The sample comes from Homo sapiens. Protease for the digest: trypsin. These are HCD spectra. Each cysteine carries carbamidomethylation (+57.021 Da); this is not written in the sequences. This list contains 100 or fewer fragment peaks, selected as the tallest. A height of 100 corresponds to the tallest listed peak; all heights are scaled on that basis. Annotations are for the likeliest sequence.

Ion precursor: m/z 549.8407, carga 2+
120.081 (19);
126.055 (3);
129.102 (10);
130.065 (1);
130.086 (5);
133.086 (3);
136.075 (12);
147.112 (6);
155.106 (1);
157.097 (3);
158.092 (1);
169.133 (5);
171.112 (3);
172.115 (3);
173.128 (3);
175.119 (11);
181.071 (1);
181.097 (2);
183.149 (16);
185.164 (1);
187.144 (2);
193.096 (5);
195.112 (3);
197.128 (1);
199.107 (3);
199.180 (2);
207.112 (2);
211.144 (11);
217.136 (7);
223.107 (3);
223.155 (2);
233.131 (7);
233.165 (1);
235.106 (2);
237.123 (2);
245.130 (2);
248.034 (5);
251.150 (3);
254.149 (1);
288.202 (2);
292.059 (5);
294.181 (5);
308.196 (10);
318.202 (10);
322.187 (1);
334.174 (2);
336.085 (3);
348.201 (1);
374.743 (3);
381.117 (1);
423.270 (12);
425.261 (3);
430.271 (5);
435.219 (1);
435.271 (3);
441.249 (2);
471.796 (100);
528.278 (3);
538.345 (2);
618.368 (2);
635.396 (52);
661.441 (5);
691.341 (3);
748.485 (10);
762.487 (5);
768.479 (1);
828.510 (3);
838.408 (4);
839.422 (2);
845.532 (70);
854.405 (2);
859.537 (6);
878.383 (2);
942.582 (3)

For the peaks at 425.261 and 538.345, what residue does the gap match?
The gap is 113.084, which matches leucine or isoleucine (L/I), residue mass 113.084.

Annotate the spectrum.
175.119: y1 +R, 288.202: y2 +I, 425.261: y3 +H, 538.345: y4 +L, 635.396: y5 +P, 318.202: y5 2+, 748.485: y6 +L, 374.743: y6 2+, 845.532: y7 +P, 423.270: y7 2+, 942.582: y8 +P, 471.796: y8 2+, 157.097: b1 +(+43.01)-L, 254.149: b2 +P, 158.092: y1-NH3, 618.368: y5-NH3, 828.510: y7-NH3, 129.102: a1, 183.149: int(PL-CO), 195.112: int(PP), 211.144: int(PL), 223.155: int(LH-CO), 251.150: int(LH), 308.196: int(PPL), 348.201: int(PLH)

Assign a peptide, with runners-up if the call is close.
(+43.01)-LPPLPLHIR
Confidence in the match: 0.99

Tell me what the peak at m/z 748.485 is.
The peak at m/z 748.485 is the ion y6, which here means the last 6 residues (LPLHIR), charge 1+.

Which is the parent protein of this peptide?
Phosphatase and actin regulator 4 (PHACTR4, Q8IZ21), residues 412 to 420.

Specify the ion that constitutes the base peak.
The identity of the m/z 471.796 peak is y8 2+: the last 8 residues (PPLPLHIR), charge 2+.